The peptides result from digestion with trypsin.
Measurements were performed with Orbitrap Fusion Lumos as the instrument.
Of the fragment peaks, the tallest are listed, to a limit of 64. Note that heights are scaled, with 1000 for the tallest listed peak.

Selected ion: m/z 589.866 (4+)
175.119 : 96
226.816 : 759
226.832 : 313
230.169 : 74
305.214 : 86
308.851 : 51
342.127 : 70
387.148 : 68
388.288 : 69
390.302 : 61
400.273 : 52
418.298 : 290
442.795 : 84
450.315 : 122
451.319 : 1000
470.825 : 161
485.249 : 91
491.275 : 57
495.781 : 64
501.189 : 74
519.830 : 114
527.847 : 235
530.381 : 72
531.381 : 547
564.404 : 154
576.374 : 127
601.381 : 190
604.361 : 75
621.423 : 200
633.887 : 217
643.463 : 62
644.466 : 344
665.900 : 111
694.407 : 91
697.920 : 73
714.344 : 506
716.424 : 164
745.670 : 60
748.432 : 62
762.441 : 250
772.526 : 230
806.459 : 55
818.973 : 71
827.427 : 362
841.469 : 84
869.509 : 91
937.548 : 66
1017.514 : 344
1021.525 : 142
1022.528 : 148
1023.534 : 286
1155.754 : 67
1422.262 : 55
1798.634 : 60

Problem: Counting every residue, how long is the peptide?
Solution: Residues: 13.

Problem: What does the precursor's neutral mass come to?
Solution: A neutral mass of 2355.435 Da follows from (m/z − 1.00728) × 4.

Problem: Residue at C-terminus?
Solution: Lysine (K).

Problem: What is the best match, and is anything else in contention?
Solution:
1) [TMTpro]-K[TMTpro]FPGIDQELVGIK[TMTpro], probability 99%

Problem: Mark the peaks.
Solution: 305.21 = whole tag | 442.80 = b2 2+ | 451.32 = y1 | 519.83 = b4 2+ | 564.40 = y2 | 576.37 = b5 2+ | 621.42 = y3 | 633.89 = b6 2+ | 697.92 = b7 2+ | 762.44 = b8 2+ | 818.97 = b9 2+

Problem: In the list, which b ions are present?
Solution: b2, b4, b5, b6, b7, b8 and b9.

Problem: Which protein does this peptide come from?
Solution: Uncharacterized protein (Bd2072, Q6MLE0), residues 608 to 620.

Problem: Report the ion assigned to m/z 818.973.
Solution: m/z 818.973, ion b9 2+, the first 9 residues (KFPGIDQEL), charge 2+.

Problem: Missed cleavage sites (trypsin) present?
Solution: 1, on the C-terminal side of K1.